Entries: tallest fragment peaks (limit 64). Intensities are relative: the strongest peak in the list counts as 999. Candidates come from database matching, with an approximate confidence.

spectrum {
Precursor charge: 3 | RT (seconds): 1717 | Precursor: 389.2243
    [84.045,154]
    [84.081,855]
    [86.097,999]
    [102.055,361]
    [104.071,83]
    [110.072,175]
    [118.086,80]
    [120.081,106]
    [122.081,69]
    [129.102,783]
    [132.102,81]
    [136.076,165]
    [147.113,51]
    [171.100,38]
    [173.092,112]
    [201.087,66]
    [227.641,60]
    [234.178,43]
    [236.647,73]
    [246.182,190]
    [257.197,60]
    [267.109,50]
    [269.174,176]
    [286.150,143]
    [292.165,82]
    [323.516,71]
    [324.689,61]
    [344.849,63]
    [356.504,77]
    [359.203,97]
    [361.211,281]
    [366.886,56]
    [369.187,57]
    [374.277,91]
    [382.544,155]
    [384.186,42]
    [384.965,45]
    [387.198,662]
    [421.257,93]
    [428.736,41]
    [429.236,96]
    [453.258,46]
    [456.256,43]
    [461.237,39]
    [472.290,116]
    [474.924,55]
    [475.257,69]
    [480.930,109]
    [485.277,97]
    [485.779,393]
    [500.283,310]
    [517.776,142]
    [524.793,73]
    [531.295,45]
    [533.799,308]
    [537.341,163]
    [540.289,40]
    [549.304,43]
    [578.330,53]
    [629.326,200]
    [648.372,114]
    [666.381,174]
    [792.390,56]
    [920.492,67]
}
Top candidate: RETIEYKKV (99%)
Modified residues: none
Elemental formula: C52H88N14O16
Precursor mass error: +0.7 ppm
Cleavages seen: 7 of 8
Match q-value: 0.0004
Protein match: Centrosomal protein of 57 kDa (CEP57, Q86XR8)
Neutral mass: 1164.651 Da
Fragment matches:
imm(E-H2O): 84.045
imm(K-NH3): 84.081
imm(L/I): 86.097
imm(E): 102.055
y(1): 118.086
imm(Y): 136.076
y(2): 246.182
y(4)²⁺: 269.174
b(2): 286.150
y(5)-H2O²⁺: 324.689
a(3): 359.203
b(3)-H2O: 369.187
y(3): 374.277
b(3): 387.198
a(4): 472.290
b(4): 500.283
b(8)²⁺: 524.793
y(4): 537.341
internal EYKK: 549.304
b(5): 629.326
y(5)-H2O: 648.372
y(5): 666.381
b(6): 792.390
b(7): 920.492

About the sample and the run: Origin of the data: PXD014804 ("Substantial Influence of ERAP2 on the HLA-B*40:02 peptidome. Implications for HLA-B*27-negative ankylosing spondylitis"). Biological source: Homo sapiens. Recorded for this sample: strain: HMy2.C1R transfected with HLA-B*40:02; material: B lymphoblastoid cells; extract: HLA class I-bound peptides (W6/32 immunoaffinity, acid elution). These peptides were analyzed without prior protease digestion. Note that the data were acquired on Q Exactive with HCD fragmentation.